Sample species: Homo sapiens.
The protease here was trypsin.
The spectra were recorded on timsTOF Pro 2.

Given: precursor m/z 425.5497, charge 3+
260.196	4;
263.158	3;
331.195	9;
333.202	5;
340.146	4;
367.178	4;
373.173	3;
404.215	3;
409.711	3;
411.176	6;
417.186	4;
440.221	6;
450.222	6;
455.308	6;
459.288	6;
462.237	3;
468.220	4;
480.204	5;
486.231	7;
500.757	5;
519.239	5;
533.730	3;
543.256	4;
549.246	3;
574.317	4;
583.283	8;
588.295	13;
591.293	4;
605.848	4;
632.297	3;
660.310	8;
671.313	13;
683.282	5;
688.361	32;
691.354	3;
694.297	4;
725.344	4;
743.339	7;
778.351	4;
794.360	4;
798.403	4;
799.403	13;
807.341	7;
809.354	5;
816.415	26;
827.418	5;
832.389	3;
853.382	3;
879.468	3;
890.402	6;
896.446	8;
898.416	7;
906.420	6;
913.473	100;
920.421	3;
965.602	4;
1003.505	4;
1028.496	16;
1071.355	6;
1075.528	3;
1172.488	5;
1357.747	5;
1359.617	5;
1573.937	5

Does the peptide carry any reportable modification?
No, there is none to report.

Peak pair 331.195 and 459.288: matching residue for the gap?
The match is lysine (K): gap 128.093, residue mass 128.095.

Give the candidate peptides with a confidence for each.
VFDPQNDKPSK
Confidence in the match: firm, 99%

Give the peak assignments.
331.195 → y3
459.288 → y4
574.317 → y5
688.361 → y6
816.415 → y7
913.473 → y8
1028.496 → y9
588.295 → y10++
798.403 → y7-H2O
799.403 → y7-NH3
896.446 → y8-NH3
486.231 → QNDK internal
583.283 → PQNDK internal

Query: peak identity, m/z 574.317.
What appears at m/z 574.317 is y5, namely the last 5 residues (DKPSK), charge 1+.

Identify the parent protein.
Actin-related protein 2/3 complex subunit 3 (ARPC3, O15145), residues 148 to 158.

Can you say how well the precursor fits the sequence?
Since the calculated m/z is 425.5507, the error works out to -2.3 ppm.

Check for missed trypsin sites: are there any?
No site was missed.